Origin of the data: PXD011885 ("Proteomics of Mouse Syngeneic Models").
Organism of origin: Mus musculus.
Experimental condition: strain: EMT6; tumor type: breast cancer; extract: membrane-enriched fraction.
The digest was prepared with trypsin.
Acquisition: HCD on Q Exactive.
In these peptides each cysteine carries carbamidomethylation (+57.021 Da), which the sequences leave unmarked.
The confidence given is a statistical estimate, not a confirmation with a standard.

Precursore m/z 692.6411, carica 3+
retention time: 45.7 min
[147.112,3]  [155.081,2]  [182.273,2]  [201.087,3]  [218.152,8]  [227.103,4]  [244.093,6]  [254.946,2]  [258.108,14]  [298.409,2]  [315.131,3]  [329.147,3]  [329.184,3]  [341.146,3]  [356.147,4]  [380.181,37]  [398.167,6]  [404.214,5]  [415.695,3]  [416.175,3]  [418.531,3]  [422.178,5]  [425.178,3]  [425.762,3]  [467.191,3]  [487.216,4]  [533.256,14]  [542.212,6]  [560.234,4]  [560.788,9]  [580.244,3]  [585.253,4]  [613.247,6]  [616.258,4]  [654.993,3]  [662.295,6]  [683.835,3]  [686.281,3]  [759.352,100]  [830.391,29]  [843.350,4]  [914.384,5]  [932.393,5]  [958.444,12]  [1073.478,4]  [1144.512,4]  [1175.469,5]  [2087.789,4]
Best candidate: AGEASAESTGAADGAAPEEGEAK, 0.99
Modifications: none; Elemental formula: C82H130N24O39; Monoisotopic mass: 2074.8927 Da; Precursor mass error: +4.2 ppm; Intensity explained: 84%; From protein: Brain acid soluble protein 1 (Basp1, Q91XV3)
Labelled peaks:
147.11,y1
218.15,y2
404.21,y4
533.26,y5
662.30,y6
759.35,y7
380.18,y7²⁺
830.39,y8
415.70,y8²⁺
958.44,y10
1073.48,y11
1144.51,y12
258.11,b3
329.15,b4
416.18,b5
487.22,b6
616.26,b7
932.39,b11
1175.47,b14
329.18,y3-H2O
398.17,b5-H2O
843.35,b10-H2O
914.38,b11-H2O
201.09,int EA
227.10,int PE
244.09,int ADG
315.13,int GAAD
356.15,int PEE
542.21,int PEEGE
613.25,int PEEGEA